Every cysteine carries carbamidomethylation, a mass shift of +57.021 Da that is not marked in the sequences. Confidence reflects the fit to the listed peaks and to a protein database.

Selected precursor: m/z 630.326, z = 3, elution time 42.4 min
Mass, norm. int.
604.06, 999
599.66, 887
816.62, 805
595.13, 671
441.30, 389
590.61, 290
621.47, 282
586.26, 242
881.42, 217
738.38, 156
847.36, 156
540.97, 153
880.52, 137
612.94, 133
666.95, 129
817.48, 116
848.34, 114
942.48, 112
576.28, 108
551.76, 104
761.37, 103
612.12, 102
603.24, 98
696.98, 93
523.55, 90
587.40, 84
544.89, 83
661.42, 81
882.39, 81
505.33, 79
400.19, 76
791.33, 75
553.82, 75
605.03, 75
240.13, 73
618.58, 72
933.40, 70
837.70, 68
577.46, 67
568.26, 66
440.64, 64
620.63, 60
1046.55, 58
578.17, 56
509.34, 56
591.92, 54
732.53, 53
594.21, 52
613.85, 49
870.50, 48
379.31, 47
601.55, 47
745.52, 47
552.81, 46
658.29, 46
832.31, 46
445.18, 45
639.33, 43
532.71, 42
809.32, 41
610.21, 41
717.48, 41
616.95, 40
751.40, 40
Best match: [+42.0106]-SQPAAAAVAAQPQGQAPAGR
How sure: near certain, 99%
Mods: acetylation on the N-terminus
Elemental formula: C79H129N27O27
Monoisotopic mass: 1887.9551 Da
Share of listed intensity explained: 37%
Bonds covered: 9 of 19
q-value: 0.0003
Measured neutral mass: 1887.956 Da
Peak assignments:
- b2-H2O, 240.13
- y4, 400.19
- y11^2, 540.97
- b6, 568.26
- y12^2, 576.28
- y6, 599.66
- b7-H2O, 621.47
- y14^2, 661.42
- y15^2, 696.98
- y16^2, 732.53
- b8, 738.38
- b16^2, 745.52
- b9, 809.32
- y18^2, 816.62
- b10 or y19^2, 880.52
- y9, 881.42
- y9 iso1, 882.39

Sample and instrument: The proteins were cleaved with trypsin. The peptide ions were fragmented by CID. Fragment masses are of low resolution, good to about 0.5 m/z.